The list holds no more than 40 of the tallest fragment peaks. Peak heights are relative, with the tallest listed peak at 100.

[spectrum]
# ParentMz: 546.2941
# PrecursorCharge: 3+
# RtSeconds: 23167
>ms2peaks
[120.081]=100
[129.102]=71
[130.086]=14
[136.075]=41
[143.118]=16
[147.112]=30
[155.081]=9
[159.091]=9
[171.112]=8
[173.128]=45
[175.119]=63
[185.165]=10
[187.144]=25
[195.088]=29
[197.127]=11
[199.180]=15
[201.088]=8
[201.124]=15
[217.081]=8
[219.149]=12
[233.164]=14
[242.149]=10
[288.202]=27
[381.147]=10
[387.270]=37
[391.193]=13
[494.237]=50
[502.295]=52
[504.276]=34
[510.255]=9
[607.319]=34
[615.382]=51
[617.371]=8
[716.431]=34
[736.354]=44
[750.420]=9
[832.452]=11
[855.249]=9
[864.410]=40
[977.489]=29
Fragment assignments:
y1: 175.119
y2: 288.202
y3: 387.270
y4: 502.295
y5: 615.382
y6: 716.431
b2: 195.088
b4: 381.147
b5: 494.237
b6: 607.319
b7: 736.354
Likeliest peptide: GHADLIENATLDVIR (99%)
Chemical formula: C70H117N21O24
Theoretical neutral mass: 1635.8580 Da
Precursor mass error: +1.5 ppm
Share of listed intensity explained: 40%
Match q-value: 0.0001
Protein match: Isocitrate dehydrogenase [NAD] subunit, mitochondrial (TRIADDRAFT_54615, B3RSJ1)
Position in protein: 339-353
Measured neutral mass: 1635.860 Da

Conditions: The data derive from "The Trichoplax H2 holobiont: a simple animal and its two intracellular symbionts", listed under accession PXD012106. The sample under study is from Trichoplax sp. H2. Sample conditions: material: whole animals. The protease here was trypsin. Spectra were acquired by HCD fragmentation; the instrument was Q Exactive.